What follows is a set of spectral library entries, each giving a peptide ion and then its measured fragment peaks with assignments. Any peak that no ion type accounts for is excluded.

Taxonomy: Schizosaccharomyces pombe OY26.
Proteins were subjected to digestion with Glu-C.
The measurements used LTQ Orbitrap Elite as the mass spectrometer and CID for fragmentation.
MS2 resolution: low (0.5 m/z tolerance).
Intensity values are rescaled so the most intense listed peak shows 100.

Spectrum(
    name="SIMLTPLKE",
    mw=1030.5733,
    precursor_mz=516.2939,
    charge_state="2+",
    peakList=[(173.1, 40, "a(2)"), (201.0, 28, "b(2)"), (259.1, 3, "y(2)-NH3"), (276.1, 9, "y(2)"), (314.2, 5, "b(3)-H2O"), (332.2, 26, "b(3)"), (407.4, 25, "y(7)-H2O^2"), (416.3, 21, "y(7)^2"), (445.3, 15, "b(4)"), (486.3, 72, "y(4)"), (487.3, 8, "y(4)+i"), (528.3, 17, "b(5)-H2O"), (529.3, 3, "b(5)-H2O+i"), (546.4, 18, "b(5)"), (547.3, 4, "b(5)+i"), (587.4, 78, "y(5)"), (588.4, 14, "y(5)+i"), (682.5, 7, "y(6)-H2O"), (700.5, 49, "y(6)"), (701.5, 9, "y(6)+i"), (738.5, 7, "b(7)-H2O"), (756.5, 9, "b(7)"), (813.5, 13, "y(7)-H2O"), (831.5, 100, "y(7)"), (832.5, 24, "y(7)+i"), (884.5, 11, "b(8)"), (885.6, 4, "b(8)+i")]
)
Assignment confidence: 99%

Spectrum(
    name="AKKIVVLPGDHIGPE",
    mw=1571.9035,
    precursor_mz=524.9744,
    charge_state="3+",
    peakList=[(245.0, 5, "y(2)"), (302.1, 5, "y(3)"), (362.8, 25, "y(7)^2"), (377.0, 23, "b(7)^2"), (411.4, 100, "y(8)^2"), (415.2, 3, "y(4)"), (425.3, 3, "b(8)^2"), (441.4, 2, "b(4)"), (468.1, 10, "y(9)^2"), (540.4, 6, "b(5)"), (541.4, 3, "b(5)+i"), (623.4, 4, "y(12)^2"), (636.4, 4, "b(12)^2"), (639.5, 8, "b(6)"), (665.2, 8, "b(13)^2"), (724.3, 6, "y(7)"), (725.4, 3, "y(7)+i"), (752.5, 29, "b(7)"), (753.5, 13, "b(7)+i"), (821.4, 48, "y(8)"), (822.4, 17, "y(8)+i")]
)
Assignment confidence: 99%

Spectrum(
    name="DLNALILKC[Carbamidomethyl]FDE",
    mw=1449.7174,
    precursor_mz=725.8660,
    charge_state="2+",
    peakList=[(263.1, 17, "y(2)"), (343.3, 7, "b(3)"), (410.1, 5, "y(3)"), (414.2, 24, "b(4)"), (415.3, 4, "b(4)+i"), (499.3, 6, "a(5)"), (509.3, 6, "b(5)-H2O"), (510.3, 16, "b(5)-NH3 or y(8)-H2O^2"), (527.3, 26, "b(5)"), (528.4, 8, "b(5)+i"), (570.3, 19, "y(4)"), (571.3, 5, "y(4)+i"), (622.5, 7, "b(6)-H2O"), (623.4, 29, "b(6)-NH3"), (624.5, 4, "b(6)-NH3+i"), (640.3, 42, "b(6)"), (652.3, 31, "b(11)^2"), (680.3, 6, "y(5)-H2O"), (698.3, 95, "y(5)"), (699.2, 14, "y(5)+i"), (736.5, 21, "b(7)-NH3"), (753.4, 29, "b(7)"), (754.5, 7, "b(7)+i"), (793.4, 5, "y(6)-H2O"), (811.4, 100, "y(6)"), (812.3, 25, "y(6)+i"), (881.5, 5, "b(8)"), (924.5, 55, "y(7)"), (925.5, 15, "y(7)+i"), (1037.5, 22, "y(8)"), (1038.7, 6, "y(8)+i"), (1041.6, 15, "b(9)"), (1042.6, 5, "b(9)+i"), (1108.6, 7, "y(9)"), (1188.6, 31, "b(10)"), (1189.6, 18, "b(10)+i")]
)
Assignment confidence: 99%

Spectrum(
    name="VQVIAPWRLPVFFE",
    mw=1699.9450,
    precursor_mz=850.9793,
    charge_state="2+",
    peakList=[(295.0, 15, "y(2)"), (299.1, 7, "a(3)"), (327.3, 16, "b(3)"), (440.2, 10, "b(4)"), (442.1, 12, "y(3)"), (483.3, 5, "a(5)"), (511.3, 16, "b(5)"), (595.9, 5, "y(9)^2"), (638.3, 39, "y(5)"), (639.5, 18, "y(5)+i"), (704.1, 30, "b(12)^2"), (728.4, 4, "y(12)-H2O^2"), (737.3, 5, "y(12)^2"), (751.4, 11, "y(6)"), (752.4, 5, "y(6)+i"), (777.9, 61, "b(13)^2"), (794.4, 5, "b(7)"), (907.4, 13, "y(7)"), (908.5, 8, "y(7)+i"), (950.5, 15, "b(8)"), (951.5, 12, "b(8)+i"), (1063.6, 63, "b(9)"), (1064.6, 34, "b(9)+i"), (1093.5, 5, "y(8)"), (1190.6, 100, "y(9)"), (1191.7, 79, "y(9)+i"), (1259.8, 31, "b(11)"), (1260.8, 18, "b(11)+i"), (1261.7, 38, "y(10)"), (1262.6, 26, "y(10)+i"), (1374.7, 19, "y(11)"), (1375.7, 11, "y(11)+i"), (1406.8, 11, "b(12)"), (1473.9, 10, "y(12)"), (1474.8, 7, "y(12)+i")]
)
Assignment confidence: 99%

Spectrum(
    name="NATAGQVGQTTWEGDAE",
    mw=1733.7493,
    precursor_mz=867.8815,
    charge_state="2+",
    peakList=[(340.1, 11, "b(4)-H2O"), (391.1, 10, "y(4)"), (520.1, 35, "y(5)"), (525.1, 17, "b(6)-H2O"), (543.1, 29, "b(6)"), (624.2, 22, "b(7)-H2O"), (625.2, 39, "b(7)-NH3"), (642.3, 59, "b(7)"), (643.2, 27, "b(7)+i"), (682.2, 10, "b(8)-NH3"), (706.2, 55, "y(6)"), (707.4, 23, "y(6)+i"), (807.2, 36, "y(7)"), (808.2, 19, "y(7)+i"), (810.3, 27, "b(9)-NH3"), (827.3, 62, "b(9)"), (828.4, 31, "b(9)+i"), (908.3, 69, "y(8)"), (909.3, 28, "y(8)+i"), (911.3, 16, "b(10)-NH3"), (928.4, 36, "b(10)"), (929.5, 25, "b(10)+i"), (1029.4, 48, "b(11)"), (1030.5, 29, "b(11)+i"), (1036.4, 12, "y(9)"), (1093.3, 100, "y(10)"), (1094.3, 54, "y(10)+i"), (1192.4, 55, "y(11)"), (1193.4, 32, "y(11)+i"), (1215.5, 50, "b(12)"), (1216.5, 40, "b(12)+i"), (1344.6, 24, "b(13)"), (1345.5, 22, "b(13)+i"), (1377.5, 17, "y(13)"), (1448.6, 14, "y(14)"), (1516.6, 19, "b(15)")]
)
Assignment confidence: 99%